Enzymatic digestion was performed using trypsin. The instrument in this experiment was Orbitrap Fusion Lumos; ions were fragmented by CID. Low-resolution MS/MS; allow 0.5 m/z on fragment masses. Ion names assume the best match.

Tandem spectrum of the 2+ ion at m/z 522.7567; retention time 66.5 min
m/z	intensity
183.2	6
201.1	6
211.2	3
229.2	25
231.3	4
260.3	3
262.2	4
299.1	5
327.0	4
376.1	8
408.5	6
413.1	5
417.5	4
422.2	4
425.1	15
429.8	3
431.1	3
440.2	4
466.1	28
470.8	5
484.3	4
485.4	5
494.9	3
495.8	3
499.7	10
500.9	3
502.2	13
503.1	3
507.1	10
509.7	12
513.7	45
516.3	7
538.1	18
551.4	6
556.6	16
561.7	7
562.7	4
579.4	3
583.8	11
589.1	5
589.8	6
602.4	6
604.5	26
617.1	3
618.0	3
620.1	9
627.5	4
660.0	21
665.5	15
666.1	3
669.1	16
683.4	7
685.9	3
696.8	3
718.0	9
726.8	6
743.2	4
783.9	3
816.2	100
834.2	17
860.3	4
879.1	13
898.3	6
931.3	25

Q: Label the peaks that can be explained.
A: 425.1 y(3) +YDK | 538.1 y(4) +L | 669.1 y(5) +M | 816.2 y(6) +F | 931.3 y(7) +D | 466.1 y(7)++ | 376.1 b(3) +IDF | 507.1 b(4) +M | 620.1 b(5) +L | 898.3 b(7) +YD | 513.7 prec-H2O++

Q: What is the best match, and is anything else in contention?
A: IDFMLYDK
How sure: 99%
Competing matches: none close

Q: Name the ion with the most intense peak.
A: At m/z 816.2: y(6), corresponding to the last 6 residues (FMLYDK), charge 1+.

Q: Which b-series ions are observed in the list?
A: b3, b4, b5 and b7.